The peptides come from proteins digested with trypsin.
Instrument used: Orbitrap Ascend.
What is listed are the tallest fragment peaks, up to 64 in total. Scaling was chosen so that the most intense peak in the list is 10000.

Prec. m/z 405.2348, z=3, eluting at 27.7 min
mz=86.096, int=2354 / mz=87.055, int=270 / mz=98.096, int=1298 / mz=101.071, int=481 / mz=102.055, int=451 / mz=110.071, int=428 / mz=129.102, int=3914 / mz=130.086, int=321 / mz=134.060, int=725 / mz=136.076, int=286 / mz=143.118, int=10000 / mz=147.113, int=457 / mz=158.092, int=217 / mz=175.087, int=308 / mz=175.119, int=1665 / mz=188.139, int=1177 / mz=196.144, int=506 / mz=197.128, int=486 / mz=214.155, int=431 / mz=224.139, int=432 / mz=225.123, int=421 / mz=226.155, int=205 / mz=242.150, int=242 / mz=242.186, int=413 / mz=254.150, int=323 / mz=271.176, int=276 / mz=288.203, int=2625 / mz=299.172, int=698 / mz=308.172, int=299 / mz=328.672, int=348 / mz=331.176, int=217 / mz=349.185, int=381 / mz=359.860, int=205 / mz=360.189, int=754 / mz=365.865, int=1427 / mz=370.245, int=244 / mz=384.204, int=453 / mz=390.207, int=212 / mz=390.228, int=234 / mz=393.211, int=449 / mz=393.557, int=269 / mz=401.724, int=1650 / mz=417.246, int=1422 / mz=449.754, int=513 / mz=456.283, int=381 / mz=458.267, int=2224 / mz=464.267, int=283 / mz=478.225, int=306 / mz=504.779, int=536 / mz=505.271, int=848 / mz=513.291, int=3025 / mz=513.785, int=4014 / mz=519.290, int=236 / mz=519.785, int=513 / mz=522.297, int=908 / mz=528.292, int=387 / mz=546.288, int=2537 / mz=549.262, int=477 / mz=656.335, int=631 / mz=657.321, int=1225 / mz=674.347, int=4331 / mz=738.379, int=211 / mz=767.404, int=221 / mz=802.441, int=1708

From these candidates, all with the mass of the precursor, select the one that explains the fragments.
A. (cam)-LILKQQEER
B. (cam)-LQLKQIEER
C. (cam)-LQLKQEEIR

C, i.e. (cam)-LQLKQEEIR. How many b and y ions does each candidate match? 2 for A, 8 for B and 10 for C.

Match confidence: highly likely
Assigned peaks: {"175.12": "y1", "288.20": "y2", "417.25": "y3", "546.29": "y4", "674.35": "y5", "802.44": "y6", "401.72": "y6^2", "458.27": "y7^2", "522.30": "y8^2", "299.17": "b2", "158.09": "y1-NH3", "656.34": "y5-H2O", "657.32": "y5-NH3", "328.67": "y5-H2O^2", "393.21": "y6-NH3^2", "449.75": "y7-NH3^2", "513.29": "y8-H2O^2", "513.79": "y8-NH3^2", "390.23": "b6-H2O^2", "143.12": "a1", "271.18": "a2", "214.16": "int QL-CO", "242.15": "int QL", "242.19": "int LK", "370.25": "int QLK", "86.10": "Imm-L/I", "101.07": "Imm-Q", "102.06": "Imm-E"}